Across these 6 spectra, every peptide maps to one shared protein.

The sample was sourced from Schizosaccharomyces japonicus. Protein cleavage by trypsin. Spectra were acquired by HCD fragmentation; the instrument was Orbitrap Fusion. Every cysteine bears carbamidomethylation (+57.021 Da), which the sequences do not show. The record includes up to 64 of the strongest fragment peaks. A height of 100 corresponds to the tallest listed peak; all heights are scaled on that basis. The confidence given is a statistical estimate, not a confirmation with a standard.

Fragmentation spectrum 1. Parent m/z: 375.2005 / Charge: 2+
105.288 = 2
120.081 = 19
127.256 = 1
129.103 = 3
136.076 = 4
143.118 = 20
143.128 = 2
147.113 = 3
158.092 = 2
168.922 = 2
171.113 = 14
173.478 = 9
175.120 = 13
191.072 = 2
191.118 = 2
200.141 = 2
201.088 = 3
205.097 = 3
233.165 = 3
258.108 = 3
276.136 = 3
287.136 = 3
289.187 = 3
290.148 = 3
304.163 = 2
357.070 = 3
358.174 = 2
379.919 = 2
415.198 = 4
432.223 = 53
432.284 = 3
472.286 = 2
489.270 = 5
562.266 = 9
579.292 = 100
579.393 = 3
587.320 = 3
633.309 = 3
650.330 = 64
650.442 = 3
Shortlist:
  VAFGAER (0.99)
Fragment ions:
105.288 = 2 [none]
120.081 = 19 [F immonium]
127.256 = 1 [none]
129.103 = 3 [none]
136.076 = 4 [none]
143.118 = 20 [a(2)]
143.128 = 2 [none]
147.113 = 3 [none]
158.092 = 2 [y(1)-NH3]
168.922 = 2 [none]
171.113 = 14 [b(2)]
173.478 = 9 [none]
175.120 = 13 [y(1)]
191.072 = 2 [none]
191.118 = 2 [none]
200.141 = 2 [none]
201.088 = 3 [int(AE)]
205.097 = 3 [int(FG)]
233.165 = 3 [none]
258.108 = 3 [int(GAE)]
276.136 = 3 [int(AFG)]
287.136 = 3 [y(2)-NH3]
289.187 = 3 [none]
290.148 = 3 [y(5)²⁺]
304.163 = 2 [y(2)]
357.070 = 3 [none]
358.174 = 2 [y(3)-NH3]
379.919 = 2 [none]
415.198 = 4 [y(4)-NH3]
432.223 = 53 [y(4)]
432.284 = 3 [none]
472.286 = 2 [none]
489.270 = 5 [none]
562.266 = 9 [y(5)-NH3]
579.292 = 100 [y(5)]
579.393 = 3 [none]
587.320 = 3 [none]
633.309 = 3 [y(6)-NH3]
650.330 = 64 [y(6)]
650.442 = 3 [none]

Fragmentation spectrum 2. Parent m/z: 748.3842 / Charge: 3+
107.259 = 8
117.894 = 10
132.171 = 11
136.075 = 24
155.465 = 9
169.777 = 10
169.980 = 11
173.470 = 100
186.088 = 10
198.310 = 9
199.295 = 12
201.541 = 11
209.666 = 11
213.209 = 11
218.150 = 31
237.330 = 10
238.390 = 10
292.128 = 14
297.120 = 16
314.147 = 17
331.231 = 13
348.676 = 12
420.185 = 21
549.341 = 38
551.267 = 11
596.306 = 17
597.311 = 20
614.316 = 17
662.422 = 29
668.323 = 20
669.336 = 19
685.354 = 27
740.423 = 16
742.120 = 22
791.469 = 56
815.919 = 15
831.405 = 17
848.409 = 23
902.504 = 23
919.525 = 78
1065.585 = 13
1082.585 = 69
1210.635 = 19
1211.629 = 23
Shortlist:
  VAENSIAYGQQYQELFAIAK (0.99)
Fragment ions:
107.259 = 8 [none]
117.894 = 10 [none]
132.171 = 11 [none]
136.075 = 24 [Y immonium]
155.465 = 9 [none]
169.777 = 10 [none]
169.980 = 11 [none]
173.470 = 100 [none]
186.088 = 10 [int(GQ)]
198.310 = 9 [none]
199.295 = 12 [none]
201.541 = 11 [none]
209.666 = 11 [none]
213.209 = 11 [none]
218.150 = 31 [y(2)]
237.330 = 10 [none]
238.390 = 10 [none]
292.128 = 14 [int(QY)]
297.120 = 16 [none]
314.147 = 17 [int(GQQ)]
331.231 = 13 [y(3)]
348.676 = 12 [none]
420.185 = 21 [int(QQY)]
549.341 = 38 [y(5)]
551.267 = 11 [none]
596.306 = 17 [b(6)-H2O]
597.311 = 20 [y(10)-NH3²⁺]
614.316 = 17 [b(6)]
662.422 = 29 [y(6)]
668.323 = 20 [b(7)-NH3]
669.336 = 19 [none]
685.354 = 27 [b(7)]
740.423 = 16 [none]
742.120 = 22 [none]
791.469 = 56 [y(7)]
815.919 = 15 [none]
831.405 = 17 [b(8)-NH3]
848.409 = 23 [b(8)]
902.504 = 23 [y(8)-NH3]
919.525 = 78 [y(8)]
1065.585 = 13 [none]
1082.585 = 69 [y(9)]
1210.635 = 19 [y(10)]
1211.629 = 23 [y(10) 13C]

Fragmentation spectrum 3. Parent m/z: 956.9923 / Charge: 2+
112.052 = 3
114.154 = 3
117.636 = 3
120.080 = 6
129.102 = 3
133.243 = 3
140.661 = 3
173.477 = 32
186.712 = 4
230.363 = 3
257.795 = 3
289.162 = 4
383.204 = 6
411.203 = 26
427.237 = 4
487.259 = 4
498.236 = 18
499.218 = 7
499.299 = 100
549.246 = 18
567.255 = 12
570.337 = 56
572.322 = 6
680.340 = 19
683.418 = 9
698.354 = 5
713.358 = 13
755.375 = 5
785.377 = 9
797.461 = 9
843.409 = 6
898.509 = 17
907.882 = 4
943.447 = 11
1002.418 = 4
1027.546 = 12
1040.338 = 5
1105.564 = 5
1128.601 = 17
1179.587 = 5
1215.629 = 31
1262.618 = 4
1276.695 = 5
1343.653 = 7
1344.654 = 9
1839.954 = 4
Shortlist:
  (pyro)-QWLSSLSTETNIAPINR (0.99)
Fragment ions:
112.052 = 3 [none]
114.154 = 3 [none]
117.636 = 3 [none]
120.080 = 6 [none]
129.102 = 3 [none]
133.243 = 3 [none]
140.661 = 3 [none]
173.477 = 32 [none]
186.712 = 4 [none]
230.363 = 3 [none]
257.795 = 3 [none]
289.162 = 4 [y(2)]
383.204 = 6 [a(3)]
411.203 = 26 [b(3)]
427.237 = 4 [none]
487.259 = 4 [none]
498.236 = 18 [b(4)]
499.218 = 7 [none]
499.299 = 100 [y(4)]
549.246 = 18 [none]
567.255 = 12 [b(5)-H2O]
570.337 = 56 [y(5)]
572.322 = 6 [none]
680.340 = 19 [b(6)-H2O]
683.418 = 9 [y(6)]
698.354 = 5 [b(6)]
713.358 = 13 [none]
755.375 = 5 [none]
785.377 = 9 [b(7)]
797.461 = 9 [y(7)]
843.409 = 6 [none]
898.509 = 17 [y(8)]
907.882 = 4 [none]
943.447 = 11 [none]
1002.418 = 4 [none]
1027.546 = 12 [y(9)]
1040.338 = 5 [none]
1105.564 = 5 [none]
1128.601 = 17 [y(10)]
1179.587 = 5 [none]
1215.629 = 31 [y(11)]
1262.618 = 4 [none]
1276.695 = 5 [none]
1343.653 = 7 [b(12)]
1344.654 = 9 [b(12) 13C]
1839.954 = 4 [none]

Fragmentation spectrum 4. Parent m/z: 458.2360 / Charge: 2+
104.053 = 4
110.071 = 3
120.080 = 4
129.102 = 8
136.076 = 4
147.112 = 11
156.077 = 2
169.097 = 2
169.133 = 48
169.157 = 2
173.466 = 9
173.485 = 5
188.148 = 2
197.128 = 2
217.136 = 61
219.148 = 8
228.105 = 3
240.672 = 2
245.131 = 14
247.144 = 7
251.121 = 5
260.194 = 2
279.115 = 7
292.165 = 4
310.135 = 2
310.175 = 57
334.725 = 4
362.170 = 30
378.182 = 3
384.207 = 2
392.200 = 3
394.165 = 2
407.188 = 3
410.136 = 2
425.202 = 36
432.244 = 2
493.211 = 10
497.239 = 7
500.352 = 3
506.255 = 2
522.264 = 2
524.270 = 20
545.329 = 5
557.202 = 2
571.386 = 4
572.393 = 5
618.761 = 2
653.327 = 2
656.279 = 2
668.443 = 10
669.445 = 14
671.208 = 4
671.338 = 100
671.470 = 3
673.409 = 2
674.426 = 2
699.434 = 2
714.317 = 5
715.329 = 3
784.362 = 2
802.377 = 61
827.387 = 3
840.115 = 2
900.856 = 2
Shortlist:
  IMFVDYK (0.99)
Fragment ions:
104.053 = 4 [M immonium]
110.071 = 3 [none]
120.080 = 4 [F immonium]
129.102 = 8 [y(1)-H2O]
136.076 = 4 [Y immonium]
147.112 = 11 [y(1)]
156.077 = 2 [none]
169.097 = 2 [none]
169.133 = 48 [none]
169.157 = 2 [none]
173.466 = 9 [none]
173.485 = 5 [none]
188.148 = 2 [none]
197.128 = 2 [none]
217.136 = 61 [a(2)]
219.148 = 8 [int(FV-CO)]
228.105 = 3 [none]
240.672 = 2 [none]
245.131 = 14 [b(2)]
247.144 = 7 [int(FV)]
251.121 = 5 [int(MF-CO)]
260.194 = 2 [none]
279.115 = 7 [int(MF)]
292.165 = 4 [y(2)-H2O]
310.135 = 2 [none]
310.175 = 57 [y(2)]
334.725 = 4 [none]
362.170 = 30 [int(FVD)]
378.182 = 3 [int(MFV)]
384.207 = 2 [none]
392.200 = 3 [b(3)]
394.165 = 2 [none]
407.188 = 3 [y(3)-H2O]
410.136 = 2 [none]
425.202 = 36 [y(3)]
432.244 = 2 [none]
493.211 = 10 [int(MFVD)]
497.239 = 7 [none]
500.352 = 3 [none]
506.255 = 2 [y(4)-H2O]
522.264 = 2 [none]
524.270 = 20 [y(4)]
545.329 = 5 [none]
557.202 = 2 [none]
571.386 = 4 [none]
572.393 = 5 [none]
618.761 = 2 [none]
653.327 = 2 [y(5)-H2O]
656.279 = 2 [none]
668.443 = 10 [none]
669.445 = 14 [none]
671.208 = 4 [none]
671.338 = 100 [y(5)]
671.470 = 3 [none]
673.409 = 2 [none]
674.426 = 2 [none]
699.434 = 2 [none]
714.317 = 5 [none]
715.329 = 3 [none]
784.362 = 2 [y(6)-H2O]
802.377 = 61 [y(6)]
827.387 = 3 [none]
840.115 = 2 [none]
900.856 = 2 [none]

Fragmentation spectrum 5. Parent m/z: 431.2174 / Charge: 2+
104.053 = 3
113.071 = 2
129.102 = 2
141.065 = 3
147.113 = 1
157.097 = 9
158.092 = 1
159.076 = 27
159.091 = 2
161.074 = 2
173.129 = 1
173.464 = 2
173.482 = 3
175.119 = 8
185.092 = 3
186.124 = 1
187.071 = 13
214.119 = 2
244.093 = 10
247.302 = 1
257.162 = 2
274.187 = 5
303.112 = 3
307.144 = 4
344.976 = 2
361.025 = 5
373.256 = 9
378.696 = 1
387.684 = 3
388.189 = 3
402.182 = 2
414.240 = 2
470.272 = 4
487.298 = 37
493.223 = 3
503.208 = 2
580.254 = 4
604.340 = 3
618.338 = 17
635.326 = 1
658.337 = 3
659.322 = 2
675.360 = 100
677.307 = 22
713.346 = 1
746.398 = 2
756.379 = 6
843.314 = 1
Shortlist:
  DAGMNVVR (0.99)
Fragment ions:
104.053 = 3 [M immonium]
113.071 = 2 [none]
129.102 = 2 [none]
141.065 = 3 [none]
147.113 = 1 [none]
157.097 = 9 [none]
158.092 = 1 [y(1)-NH3]
159.076 = 27 [a(2)]
159.091 = 2 [none]
161.074 = 2 [none]
173.129 = 1 [none]
173.464 = 2 [none]
173.482 = 3 [none]
175.119 = 8 [y(1)]
185.092 = 3 [none]
186.124 = 1 [int(NV-CO)]
187.071 = 13 [b(2)]
214.119 = 2 [int(NV)]
244.093 = 10 [b(3)]
247.302 = 1 [none]
257.162 = 2 [y(2)-NH3]
274.187 = 5 [y(2)]
303.112 = 3 [int(GMN)]
307.144 = 4 [none]
344.976 = 2 [none]
361.025 = 5 [none]
373.256 = 9 [y(3)]
378.696 = 1 [none]
387.684 = 3 [none]
388.189 = 3 [none]
402.182 = 2 [int(GMNV)]
414.240 = 2 [none]
470.272 = 4 [y(4)-NH3]
487.298 = 37 [y(4)]
493.223 = 3 [none]
503.208 = 2 [none]
580.254 = 4 [none]
604.340 = 3 [none]
618.338 = 17 [y(5)]
635.326 = 1 [none]
658.337 = 3 [y(6)-NH3]
659.322 = 2 [none]
675.360 = 100 [y(6)]
677.307 = 22 [none]
713.346 = 1 [none]
746.398 = 2 [y(7)]
756.379 = 6 [none]
843.314 = 1 [none]

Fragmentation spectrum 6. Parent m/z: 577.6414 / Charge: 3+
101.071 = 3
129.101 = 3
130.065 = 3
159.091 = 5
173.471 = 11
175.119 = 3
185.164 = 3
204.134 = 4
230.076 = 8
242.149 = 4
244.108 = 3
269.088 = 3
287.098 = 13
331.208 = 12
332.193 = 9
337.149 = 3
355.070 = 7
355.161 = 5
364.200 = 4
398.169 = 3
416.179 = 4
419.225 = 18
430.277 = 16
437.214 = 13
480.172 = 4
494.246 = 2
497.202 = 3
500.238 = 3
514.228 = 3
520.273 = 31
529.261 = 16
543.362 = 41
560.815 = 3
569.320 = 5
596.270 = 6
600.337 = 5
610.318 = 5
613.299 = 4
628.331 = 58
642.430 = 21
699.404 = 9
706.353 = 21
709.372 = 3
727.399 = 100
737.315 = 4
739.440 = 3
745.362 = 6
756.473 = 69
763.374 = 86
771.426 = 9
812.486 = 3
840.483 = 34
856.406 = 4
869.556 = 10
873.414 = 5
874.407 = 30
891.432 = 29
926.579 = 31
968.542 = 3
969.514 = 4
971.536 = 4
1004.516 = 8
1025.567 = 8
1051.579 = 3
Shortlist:
  KGDDIVVIQGWTSGAGK (0.99)
Fragment ions:
101.071 = 3 [Q immonium]
129.101 = 3 [y(1)-H2O]
130.065 = 3 [none]
159.091 = 5 [W immonium]
173.471 = 11 [none]
175.119 = 3 [none]
185.164 = 3 [none]
204.134 = 4 [y(2)]
230.076 = 8 [none]
242.149 = 4 [int(IQ)]
244.108 = 3 [int(GW)]
269.088 = 3 [none]
287.098 = 13 [none]
331.208 = 12 [none]
332.193 = 9 [y(4)]
337.149 = 3 [none]
355.070 = 7 [none]
355.161 = 5 [none]
364.200 = 4 [b(7)²⁺]
398.169 = 3 [b(4)-H2O]
416.179 = 4 [b(4)]
419.225 = 18 [y(5)]
430.277 = 16 [none]
437.214 = 13 [y(9)-H2O²⁺]
480.172 = 4 [none]
494.246 = 2 [y(10)-NH3²⁺]
497.202 = 3 [none]
500.238 = 3 [none]
514.228 = 3 [none]
520.273 = 31 [y(6)]
529.261 = 16 [b(5)]
543.362 = 41 [none]
560.815 = 3 [none]
569.320 = 5 [none]
596.270 = 6 [none]
600.337 = 5 [a(6)]
610.318 = 5 [b(6)-H2O]
613.299 = 4 [none]
628.331 = 58 [b(6)]
642.430 = 21 [none]
699.404 = 9 [a(7)]
706.353 = 21 [y(7)]
709.372 = 3 [none]
727.399 = 100 [b(7)]
737.315 = 4 [none]
739.440 = 3 [none]
745.362 = 6 [y(8)-H2O]
756.473 = 69 [none]
763.374 = 86 [y(8)]
771.426 = 9 [none]
812.486 = 3 [a(8)]
840.483 = 34 [b(8)]
856.406 = 4 [none]
869.556 = 10 [none]
873.414 = 5 [y(9)-H2O]
874.407 = 30 [y(9)-NH3]
891.432 = 29 [y(9)]
926.579 = 31 [none]
968.542 = 3 [b(9)]
969.514 = 4 [none]
971.536 = 4 [none]
1004.516 = 8 [y(10)]
1025.567 = 8 [b(10)]
1051.579 = 3 [none]
Likely also present: DNGLNVIVGVR/2 at m/z 578.33, with y(1) 175.119, b(2) 230.076, b(3) 287.098, y(3) 331.208, y(4) 430.277, b(5) 514.228, y(5) 543.362, b(6) 613.299, y(6) 642.430, y(7) 756.473, y(8) 869.556, y(9) 926.579

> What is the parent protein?
Pyruvate kinase (pyk1, B6K173).

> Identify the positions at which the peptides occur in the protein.
QWLSSLSTETNIAPINR (10-26), DAGMNVVR (49-56), IMFVDYK (132-138), VAENSIAYGQQYQELFAIAK (361-380), VAFGAER (471-477), KGDDIVVIQGWTSGAGK (486-502).

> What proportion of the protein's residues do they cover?
Of 511 residues, they cover 76 (15%).